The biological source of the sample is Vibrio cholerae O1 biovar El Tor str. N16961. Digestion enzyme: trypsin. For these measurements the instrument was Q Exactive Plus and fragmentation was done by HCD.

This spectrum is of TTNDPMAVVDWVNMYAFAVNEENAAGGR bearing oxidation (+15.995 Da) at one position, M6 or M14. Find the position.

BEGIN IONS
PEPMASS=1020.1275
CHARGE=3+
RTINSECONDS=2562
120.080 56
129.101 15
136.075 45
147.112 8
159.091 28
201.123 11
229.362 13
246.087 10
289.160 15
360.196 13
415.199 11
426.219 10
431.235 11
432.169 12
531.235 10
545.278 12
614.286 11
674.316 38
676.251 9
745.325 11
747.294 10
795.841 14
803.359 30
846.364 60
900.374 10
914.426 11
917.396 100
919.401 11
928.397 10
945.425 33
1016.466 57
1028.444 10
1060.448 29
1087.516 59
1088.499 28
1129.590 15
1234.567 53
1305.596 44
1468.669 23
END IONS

The site is M6, that is, TTNDPM[+15.9949]AVVDWVNMYAFAVNEENAAGGR. Modification at M6 explains b8 at 846.364, b9 at 945.425 and b10 at 1060.448; modification at M14 does not.

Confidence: 99%
Peaks accounted for: 917.396 -> y9 | 846.364 -> b8 | 1087.516 -> y11 | 1016.466 -> y10 | 120.080 -> immonium F | 1234.567 -> y12 | 136.075 -> immonium Y | 1305.596 -> y13 | 674.316 -> y7 | 945.425 -> b9 | 803.359 -> y8 | 1060.448 -> b10 | 159.091 -> immonium W | 1468.669 -> y14 | 289.160 -> y3 | 360.196 -> y4 | 432.169 -> b4 | 545.278 -> y6 | 415.199 -> int. PM[+15.9949]AV | 431.235 -> y5 | 900.374 -> y9-NH3 | 246.087 -> int. NM | 747.294 -> b7 | 928.397 -> b9-NH3 | 531.235 -> int. WVNM | 676.251 -> b6